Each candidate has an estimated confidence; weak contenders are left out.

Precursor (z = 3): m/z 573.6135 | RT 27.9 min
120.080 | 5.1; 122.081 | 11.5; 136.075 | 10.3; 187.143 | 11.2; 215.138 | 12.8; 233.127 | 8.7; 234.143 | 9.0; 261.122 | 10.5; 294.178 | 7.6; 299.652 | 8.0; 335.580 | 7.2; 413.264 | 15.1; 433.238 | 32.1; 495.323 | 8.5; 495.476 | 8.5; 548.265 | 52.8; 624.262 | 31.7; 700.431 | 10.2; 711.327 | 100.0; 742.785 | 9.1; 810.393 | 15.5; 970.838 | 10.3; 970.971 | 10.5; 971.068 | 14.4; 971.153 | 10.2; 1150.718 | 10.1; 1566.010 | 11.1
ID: ITPYTFDAVYDAQSK
Match confidence: very likely
Elemental formula: C79H115N17O26; Theoretical neutral mass: 1717.8199 Da; Mass error: -0.7 ppm; Explained intensity: 68%; Backbone bonds with an ion: 6 of 14; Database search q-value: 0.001; Source protein: Kinesin-like protein (SS50377_13004, V6LTC5); Organism: Spironucleus salmonicida; Neutral mass: 1717.819 Da; Residues whose order the peaks leave open: I1-T2, P3-A8, A12-Q13, S14-K15
Identified fragments: 711.327 is y6; 548.265 is y5; 433.238 is y4; 624.262 is internal-PYTFD; 810.393 is y7; 215.138 is b2; 187.143 is a2; 261.122 is internal-PY; 136.075 is Y immonium; 234.143 is y2; 233.127 is internal-PY-CO; 294.178 is b3-H2O; 120.080 is F immonium

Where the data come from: Sample organism: Spironucleus salmonicida. The study looks at the endocytic system of Giardia lamblia and related metamonads, including clathrin heavy chain (CHC) and light chain across lineages. For Spironucleus salmonicida, HA-tagged CHC interactors were identified by native (non-cross-linked) co-immunoprecipitation, with co-IPs from non-transgenic wild-type parasites as controls. Native anti-HA co-immunoprecipitation from wild-type and HA-CHC transgenic S. salmonicida trophozoites without cross-linking; SDS-PAGE, Instant blue staining, in-gel trypsin digestion; label-free LC-MS/MS on Orbitrap Fusion Lumos; Scaffold spectral-count filtering. The sample: extract: native anti-HA co-immunoprecipitation eluate. Proteins were proteolysed with trypsin. For these measurements the instrument was Orbitrap Fusion Lumos.